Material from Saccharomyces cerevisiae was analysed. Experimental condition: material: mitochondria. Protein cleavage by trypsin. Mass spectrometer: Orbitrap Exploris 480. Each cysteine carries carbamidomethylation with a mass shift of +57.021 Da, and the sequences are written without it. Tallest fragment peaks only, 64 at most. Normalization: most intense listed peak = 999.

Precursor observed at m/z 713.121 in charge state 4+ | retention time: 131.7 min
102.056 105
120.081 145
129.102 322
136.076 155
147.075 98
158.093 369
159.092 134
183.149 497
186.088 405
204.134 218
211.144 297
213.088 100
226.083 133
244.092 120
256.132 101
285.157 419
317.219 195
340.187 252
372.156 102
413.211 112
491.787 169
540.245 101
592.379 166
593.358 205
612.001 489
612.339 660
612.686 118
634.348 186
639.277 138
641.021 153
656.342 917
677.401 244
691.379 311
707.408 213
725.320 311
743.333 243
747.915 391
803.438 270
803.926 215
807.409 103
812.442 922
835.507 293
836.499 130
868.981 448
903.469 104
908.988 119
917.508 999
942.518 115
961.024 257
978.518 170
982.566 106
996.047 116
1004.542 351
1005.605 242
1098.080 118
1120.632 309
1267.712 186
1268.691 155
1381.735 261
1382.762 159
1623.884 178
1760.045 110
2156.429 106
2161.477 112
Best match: NAVQNESVSSPIELNFDAVKDFKLGK (confident, 99%)
PTMs: none
Monoisotopic mass: 2848.4607 Da
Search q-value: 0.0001
Source protein: Cytochrome b-c1 complex subunit 2, mitochondrial (QCR2, P07257)
Protein positions: 325-350
Organism: Saccharomyces cerevisiae
Residues whose order the peaks leave open: N1-A2, N5-S7, A18-V19, F22-K23, G25-K26
Peaks accounted for:
y2: 204.13
y3: 317.22
y5: 592.38
y6: 707.41
y7: 835.51
y9: 1005.61
y10: 1120.63
y11: 1267.71
y11(2+): 634.35
y12: 1381.74
y12(2+): 691.38
y13(2+): 747.92
y14: 1623.88
y14(2+): 812.44
y15(2+): 868.98
y16(2+): 917.51
y16(3+): 612.00
y17(2+): 961.02
y17(3+): 641.02
y18(2+): 1004.54
b2: 186.09
b3: 285.16
b4: 413.21
b7: 743.33
y1-H2O: 129.10
y14-H2O(2+): 803.44
y14-NH3(2+): 803.93
y16-NH3(2+): 908.99
b6-NH3: 639.28
b7-H2O: 725.32
a2: 158.09
internal PI-CO: 183.15
internal PI: 211.14
internal NE-H2O: 226.08
internal NE: 244.09
internal PIE: 340.19
imm E: 102.06
imm F: 120.08
y16(3+)+i: 612.34